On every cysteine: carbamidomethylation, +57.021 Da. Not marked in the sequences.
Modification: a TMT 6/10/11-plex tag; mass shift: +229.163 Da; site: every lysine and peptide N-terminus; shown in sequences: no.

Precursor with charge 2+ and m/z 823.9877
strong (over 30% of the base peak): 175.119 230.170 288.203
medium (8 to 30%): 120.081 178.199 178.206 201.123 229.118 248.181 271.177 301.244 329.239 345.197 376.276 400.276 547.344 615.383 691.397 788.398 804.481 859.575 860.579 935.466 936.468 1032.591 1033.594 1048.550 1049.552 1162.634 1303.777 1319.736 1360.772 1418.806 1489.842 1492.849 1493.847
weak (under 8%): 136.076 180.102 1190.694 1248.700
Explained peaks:
ion	m/z
y1	175.119
y2	288.203
y5	615.383
b1	329.239
b2	400.276
b3	547.344
b5	691.397
b6	804.481
b8	1032.591
y2-NH3	271.177
a1	301.244
immonium F	120.081
whole tag	230.170
Top hit: VAFSGILDIVDIR
Posterior probability: 99%
Calculated monoisotopic mass: 1645.9606 Da | Error: +0.2 ppm | Share of listed intensity explained: 45% | Backbone bonds with an ion: 8 of 12 | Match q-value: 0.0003 | Protein: Peroxisomal succinyl-coenzyme A thioesterase (Acot4, Q8BWN8) | Position in protein: 284-296 | Organism: Mus musculus | Precursor neutral mass: 1645.961 Da

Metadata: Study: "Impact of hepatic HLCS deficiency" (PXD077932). Species of origin: Mus musculus. Sample details: run type: fraction series; material: liver; genotype: Hlcs floxed; time: 24 h fasted; tmt mix: eGFP-injected control and iCre-injected Hlcs liver knockout; fraction: 11. Proteolysis: trypsin. Instrument: Orbitrap Fusion Lumos, HCD.